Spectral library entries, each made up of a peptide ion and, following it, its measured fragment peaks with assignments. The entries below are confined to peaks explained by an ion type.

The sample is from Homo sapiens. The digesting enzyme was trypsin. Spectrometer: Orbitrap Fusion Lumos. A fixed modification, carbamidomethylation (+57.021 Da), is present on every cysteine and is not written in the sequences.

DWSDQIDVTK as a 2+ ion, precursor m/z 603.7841
m=129.102 i=573 <y(1)-H2O>
m=130.086 i=315 <y(1)-NH3>
m=147.112 i=541 <y(1)>
m=159.091 i=123 <imm W>
m=248.160 i=159 <y(2)>
m=274.119 i=999 <a(2)>
m=284.103 i=169 <b(2)-H2O>
m=302.114 i=269 <b(2)>
m=331.126 i=126 <internal-SDQ>
m=347.230 i=149 <y(3)>
m=462.257 i=189 <y(4)>
m=703.399 i=133 <y(6)>
m=818.428 i=168 <y(7)>
m=887.446 i=109 <y(8)-H2O>
m=905.461 i=885 <y(8)>
Reliability: 0.99

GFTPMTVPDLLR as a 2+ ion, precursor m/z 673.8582
m=120.080 i=498 <imm F>
m=175.118 i=222 <y(1)>
m=177.102 i=381 <a(2)>
m=199.180 i=83 <internal-LL-CO>
m=201.105 i=249 <internal-PM-CO>
m=205.096 i=238 <b(2)>
m=227.174 i=62 <internal-LL>
m=229.100 i=194 <internal-PM>
m=306.142 i=69 <b(3)>
m=312.136 i=159 <internal-TPM-H2O>
m=330.148 i=161 <internal-TPM>
m=401.288 i=179 <y(3)>
m=512.282 i=131 <y(9)-H2O²⁺>
m=521.293 i=302 <y(9)²⁺>
m=562.811 i=108 <y(10)-H2O²⁺>
m=613.366 i=999 <y(5)>
m=712.432 i=324 <y(6)>
m=813.481 i=813 <y(7)>
m=944.521 i=483 <y(8)>
m=1041.573 i=951 <y(9)>
Reliability: 0.99

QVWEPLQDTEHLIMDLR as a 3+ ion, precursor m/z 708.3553
m=159.091 i=355 <imm W>
m=200.139 i=488 <a(2)>
m=210.123 i=155 <b(2)-H2O>
m=228.133 i=165 <b(2)>
m=288.202 i=999 <y(2)>
m=339.202 i=110 <internal-PLQ>
m=357.177 i=311 <internal-LQD>
m=397.184 i=163 <b(3)-NH3>
m=525.243 i=165 <b(4)-H2O>
m=534.268 i=155 <y(4)>
m=647.351 i=243 <y(5)>
m=685.840 i=119 <y(11)²⁺>
m=702.352 i=101 <p-H2O³⁺>
m=742.378 i=121 <y(12)²⁺>
m=760.434 i=200 <y(6)>
m=790.907 i=812 <y(13)²⁺>
m=846.419 i=156 <y(14)-H2O²⁺>
m=897.496 i=234 <y(7)>
m=1026.534 i=122 <y(8)>
m=1127.582 i=176 <y(9)>
m=1242.615 i=199 <y(10)>
m=1370.658 i=141 <y(11)>
Reliability: 0.99